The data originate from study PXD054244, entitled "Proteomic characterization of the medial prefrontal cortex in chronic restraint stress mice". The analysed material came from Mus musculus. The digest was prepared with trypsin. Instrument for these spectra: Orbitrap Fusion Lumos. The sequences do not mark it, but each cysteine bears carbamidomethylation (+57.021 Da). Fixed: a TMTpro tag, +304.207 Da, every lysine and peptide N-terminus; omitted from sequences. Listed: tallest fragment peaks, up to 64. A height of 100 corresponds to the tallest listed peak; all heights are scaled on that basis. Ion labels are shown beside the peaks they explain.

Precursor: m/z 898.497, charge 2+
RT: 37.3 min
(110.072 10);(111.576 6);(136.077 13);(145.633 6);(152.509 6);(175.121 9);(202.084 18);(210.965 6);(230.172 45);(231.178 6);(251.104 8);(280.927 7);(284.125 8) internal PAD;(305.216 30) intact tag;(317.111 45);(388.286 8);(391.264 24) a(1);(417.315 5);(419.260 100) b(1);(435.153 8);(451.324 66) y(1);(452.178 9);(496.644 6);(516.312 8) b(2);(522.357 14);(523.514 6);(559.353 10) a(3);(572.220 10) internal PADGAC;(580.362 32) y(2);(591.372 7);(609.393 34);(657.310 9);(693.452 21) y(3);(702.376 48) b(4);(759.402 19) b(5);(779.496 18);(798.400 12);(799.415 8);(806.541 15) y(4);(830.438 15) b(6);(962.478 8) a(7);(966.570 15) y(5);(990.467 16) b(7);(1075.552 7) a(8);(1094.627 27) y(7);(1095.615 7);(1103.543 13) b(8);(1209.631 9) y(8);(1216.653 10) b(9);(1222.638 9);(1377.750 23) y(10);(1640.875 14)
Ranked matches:
#1 NPADGACLLEK (0.99)
PTMs: only the fixed ones; Chemical formula: C65[13C]14H132N16[15N]4O24S; Calculated mass: 1794.9795 Da; Bond coverage: 10 of 10; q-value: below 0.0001; Precursor neutral mass: 1794.979 Da